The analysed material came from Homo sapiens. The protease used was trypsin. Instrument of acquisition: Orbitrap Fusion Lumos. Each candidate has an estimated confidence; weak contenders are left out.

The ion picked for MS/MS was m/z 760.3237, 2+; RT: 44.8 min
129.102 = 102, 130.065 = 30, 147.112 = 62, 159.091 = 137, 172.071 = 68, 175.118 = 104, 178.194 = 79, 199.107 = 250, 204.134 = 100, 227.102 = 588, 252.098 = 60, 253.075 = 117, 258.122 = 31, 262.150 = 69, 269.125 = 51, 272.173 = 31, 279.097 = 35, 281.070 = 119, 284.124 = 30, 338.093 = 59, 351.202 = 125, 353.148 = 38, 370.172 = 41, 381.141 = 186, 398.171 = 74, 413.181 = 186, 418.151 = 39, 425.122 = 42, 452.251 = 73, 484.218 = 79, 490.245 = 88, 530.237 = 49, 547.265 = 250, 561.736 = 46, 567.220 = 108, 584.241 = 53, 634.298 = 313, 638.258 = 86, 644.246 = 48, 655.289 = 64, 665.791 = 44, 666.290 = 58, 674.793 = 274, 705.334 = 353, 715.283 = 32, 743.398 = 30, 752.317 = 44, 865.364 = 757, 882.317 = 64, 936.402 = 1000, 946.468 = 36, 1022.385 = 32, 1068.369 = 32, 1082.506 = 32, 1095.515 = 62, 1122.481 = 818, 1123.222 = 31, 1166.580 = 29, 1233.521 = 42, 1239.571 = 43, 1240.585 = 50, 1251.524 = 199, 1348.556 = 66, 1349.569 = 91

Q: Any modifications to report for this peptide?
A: Yes, this peptide carries carbamidomethylation on C7.

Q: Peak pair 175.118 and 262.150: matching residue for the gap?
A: Spacing 87.032 -> serine (S), residue mass 87.032.

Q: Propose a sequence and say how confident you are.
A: GNPEWAC[Carbamidomethyl]ASGPMSR
Reliability: 99%

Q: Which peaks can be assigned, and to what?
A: y9 (936.402) | y10 (1122.481) | y8 (865.364) | int PE (227.102) | y7 (705.334) | y6 (634.298) | y12(2+) (674.793) | y5 (547.265) | int PE-CO (199.107) | y11 (1251.524) | int PEW (413.181) | b4-NH3 (381.141) | imm(W) (159.091) | b5-NH3 (567.220) | y1 (175.118) | y12+i (1349.569) | y4 (490.245) | b6-NH3 (638.258) | int PEWA (484.218) | b4 (398.171) | y2 (262.150) | b2 (172.071) | y12 (1348.556) | b6 (655.289) | b3-NH3 (252.098) | y12-H2O(2+)+i (666.290) | b5 (584.241) | b3 (269.125) | y5-NH3 (530.237) | int PEWAC[Carbamidomethyl] (644.246) | y10(2+) (561.736) | y12-H2O(2+) (665.791) | y11-H2O (1233.521) | a4 (370.172) | int WAC[Carbamidomethyl] (418.151) | int PEWAC[Carbamidomethyl]A (715.283) | int WA (258.122)

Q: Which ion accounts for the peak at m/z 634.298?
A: m/z 634.298 represents y6, namely the last 6 residues (SGPMSR), charge 1+.

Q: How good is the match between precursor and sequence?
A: The m/z calculates to 760.3245, so the error is -1.0 ppm.

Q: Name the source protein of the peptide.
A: Semaphorin-4A (SEMA4A, Q9H3S1), residues 541 to 554.